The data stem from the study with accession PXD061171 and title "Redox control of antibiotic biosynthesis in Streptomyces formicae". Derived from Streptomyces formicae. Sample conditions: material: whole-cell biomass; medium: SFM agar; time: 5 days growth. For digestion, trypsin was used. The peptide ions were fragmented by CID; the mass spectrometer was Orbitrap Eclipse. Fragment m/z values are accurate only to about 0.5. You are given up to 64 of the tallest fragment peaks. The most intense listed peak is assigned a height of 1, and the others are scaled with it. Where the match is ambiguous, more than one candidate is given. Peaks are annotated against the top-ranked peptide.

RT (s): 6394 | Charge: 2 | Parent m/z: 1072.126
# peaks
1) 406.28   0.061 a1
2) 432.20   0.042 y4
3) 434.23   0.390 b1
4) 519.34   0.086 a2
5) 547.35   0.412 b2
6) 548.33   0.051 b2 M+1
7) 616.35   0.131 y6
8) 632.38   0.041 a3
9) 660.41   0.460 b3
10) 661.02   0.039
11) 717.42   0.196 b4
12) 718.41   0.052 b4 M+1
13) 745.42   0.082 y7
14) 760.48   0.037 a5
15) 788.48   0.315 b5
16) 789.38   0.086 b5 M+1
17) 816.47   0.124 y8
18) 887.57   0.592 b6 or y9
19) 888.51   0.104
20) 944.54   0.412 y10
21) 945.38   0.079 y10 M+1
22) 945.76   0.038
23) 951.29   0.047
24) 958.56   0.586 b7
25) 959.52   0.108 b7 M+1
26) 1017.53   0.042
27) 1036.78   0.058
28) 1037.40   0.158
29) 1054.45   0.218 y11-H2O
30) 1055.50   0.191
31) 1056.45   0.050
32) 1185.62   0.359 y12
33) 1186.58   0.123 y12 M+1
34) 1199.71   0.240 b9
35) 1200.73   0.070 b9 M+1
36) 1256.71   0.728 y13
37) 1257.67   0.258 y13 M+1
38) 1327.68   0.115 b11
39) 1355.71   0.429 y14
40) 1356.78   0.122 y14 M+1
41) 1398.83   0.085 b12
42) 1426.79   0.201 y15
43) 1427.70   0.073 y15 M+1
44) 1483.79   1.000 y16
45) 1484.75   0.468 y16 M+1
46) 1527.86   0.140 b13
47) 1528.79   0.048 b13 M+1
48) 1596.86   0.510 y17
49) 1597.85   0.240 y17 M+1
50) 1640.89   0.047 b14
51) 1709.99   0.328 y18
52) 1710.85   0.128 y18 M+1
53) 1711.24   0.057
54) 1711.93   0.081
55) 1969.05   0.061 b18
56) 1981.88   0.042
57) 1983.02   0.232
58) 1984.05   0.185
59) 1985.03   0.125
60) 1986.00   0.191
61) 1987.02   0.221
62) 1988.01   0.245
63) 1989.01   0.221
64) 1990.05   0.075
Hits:
1. [TMTpro]-EIIGAVALQGAAELASAVR 99%
Theoretical neutral mass: 2142.2333 Da | Backbone bonds with an ion: 14 of 18 | Protein's organism: Streptomyces formicae | Order taken from the database: L8-Q9, G10-A11, S16-V18